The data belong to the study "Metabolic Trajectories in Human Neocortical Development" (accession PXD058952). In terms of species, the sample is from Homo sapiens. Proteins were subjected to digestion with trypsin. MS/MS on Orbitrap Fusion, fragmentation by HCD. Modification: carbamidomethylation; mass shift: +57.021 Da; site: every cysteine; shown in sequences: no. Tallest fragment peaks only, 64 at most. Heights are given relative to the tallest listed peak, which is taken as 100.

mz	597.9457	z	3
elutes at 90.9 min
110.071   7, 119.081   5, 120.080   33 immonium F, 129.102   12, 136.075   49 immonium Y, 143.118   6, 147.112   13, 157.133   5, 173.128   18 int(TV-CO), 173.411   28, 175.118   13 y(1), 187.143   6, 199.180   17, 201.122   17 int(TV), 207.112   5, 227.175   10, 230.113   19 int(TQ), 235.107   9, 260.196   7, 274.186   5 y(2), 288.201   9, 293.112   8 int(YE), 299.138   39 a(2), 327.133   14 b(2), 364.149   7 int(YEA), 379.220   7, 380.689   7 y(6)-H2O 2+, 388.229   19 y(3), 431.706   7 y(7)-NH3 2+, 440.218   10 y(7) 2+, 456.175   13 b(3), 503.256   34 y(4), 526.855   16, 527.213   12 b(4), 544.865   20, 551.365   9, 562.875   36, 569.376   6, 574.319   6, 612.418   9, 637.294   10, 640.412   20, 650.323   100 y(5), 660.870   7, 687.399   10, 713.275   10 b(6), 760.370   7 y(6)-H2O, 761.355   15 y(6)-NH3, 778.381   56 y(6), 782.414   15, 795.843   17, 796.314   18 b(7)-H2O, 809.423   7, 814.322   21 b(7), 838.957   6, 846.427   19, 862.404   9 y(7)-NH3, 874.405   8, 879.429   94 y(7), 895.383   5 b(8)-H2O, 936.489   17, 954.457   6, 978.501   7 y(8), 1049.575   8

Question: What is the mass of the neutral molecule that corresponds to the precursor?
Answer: 1790.815 Da; that is (m/z − 1.00728) times 3.

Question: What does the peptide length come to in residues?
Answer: 15 residues in total.

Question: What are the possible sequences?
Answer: YYEAADTVTQFDNVR (prob. 99%)